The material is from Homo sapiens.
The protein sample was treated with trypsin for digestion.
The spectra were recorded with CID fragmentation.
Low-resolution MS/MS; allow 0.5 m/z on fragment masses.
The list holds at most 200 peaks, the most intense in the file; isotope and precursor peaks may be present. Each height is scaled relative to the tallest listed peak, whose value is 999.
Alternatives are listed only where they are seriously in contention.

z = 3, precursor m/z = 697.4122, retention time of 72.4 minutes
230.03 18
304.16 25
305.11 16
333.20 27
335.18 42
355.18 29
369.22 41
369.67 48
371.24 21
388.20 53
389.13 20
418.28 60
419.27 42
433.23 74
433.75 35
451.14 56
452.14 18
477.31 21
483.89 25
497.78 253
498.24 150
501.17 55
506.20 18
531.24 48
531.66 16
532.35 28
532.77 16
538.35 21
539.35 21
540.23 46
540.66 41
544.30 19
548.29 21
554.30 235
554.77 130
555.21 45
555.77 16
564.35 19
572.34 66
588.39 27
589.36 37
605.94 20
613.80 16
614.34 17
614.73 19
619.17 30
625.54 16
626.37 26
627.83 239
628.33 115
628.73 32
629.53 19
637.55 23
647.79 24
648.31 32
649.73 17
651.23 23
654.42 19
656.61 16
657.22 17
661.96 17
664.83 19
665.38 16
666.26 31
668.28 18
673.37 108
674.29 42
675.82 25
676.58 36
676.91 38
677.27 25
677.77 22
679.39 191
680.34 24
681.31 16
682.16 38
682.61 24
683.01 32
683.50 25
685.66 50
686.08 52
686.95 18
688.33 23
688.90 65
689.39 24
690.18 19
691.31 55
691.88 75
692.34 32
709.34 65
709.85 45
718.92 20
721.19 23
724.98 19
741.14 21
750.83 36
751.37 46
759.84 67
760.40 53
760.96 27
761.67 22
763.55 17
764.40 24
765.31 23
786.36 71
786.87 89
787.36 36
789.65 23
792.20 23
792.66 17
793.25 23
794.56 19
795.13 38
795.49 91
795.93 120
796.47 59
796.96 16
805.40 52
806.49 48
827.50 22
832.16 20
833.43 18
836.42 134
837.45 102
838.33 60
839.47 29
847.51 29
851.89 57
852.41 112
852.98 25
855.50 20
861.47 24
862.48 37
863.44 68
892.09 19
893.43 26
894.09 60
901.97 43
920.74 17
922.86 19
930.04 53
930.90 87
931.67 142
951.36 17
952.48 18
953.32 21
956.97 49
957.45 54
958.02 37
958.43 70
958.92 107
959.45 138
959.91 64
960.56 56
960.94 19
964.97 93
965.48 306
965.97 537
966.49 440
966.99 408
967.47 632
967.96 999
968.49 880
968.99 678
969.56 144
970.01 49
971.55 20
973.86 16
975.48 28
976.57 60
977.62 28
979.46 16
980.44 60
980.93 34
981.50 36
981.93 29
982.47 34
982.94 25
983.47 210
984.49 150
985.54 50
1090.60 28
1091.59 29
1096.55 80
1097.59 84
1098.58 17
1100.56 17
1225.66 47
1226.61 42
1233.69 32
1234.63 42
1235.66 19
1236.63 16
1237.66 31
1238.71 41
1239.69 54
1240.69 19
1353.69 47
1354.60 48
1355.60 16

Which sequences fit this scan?
* [+304.2071]-K[+304.2071]QEIFYTAIVNR (confident)

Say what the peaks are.
388.20	y3
572.34	y5
673.37	y6
836.42	y7
983.47	y8
1096.55	y9
1225.66	y10
1353.69	y11
497.78	b3++
554.77	b4++
627.83	b5++
795.93	b8++
852.41	b9++
958.92	b11++
966.49	a3
786.87	b8-NH3++ or b8-H2O++
389.13	y3 M+1
674.29	y6 M+1
984.49	y8 M+1
1226.61	y10 M+1
1354.60	y11 M+1

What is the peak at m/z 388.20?
m/z 388.20 represents y3, namely the last 3 residues (VNR), charge 1+.

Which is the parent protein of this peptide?
Lymphoid-specific helicase (HELLS, Q9NRZ9), residues 475 to 486.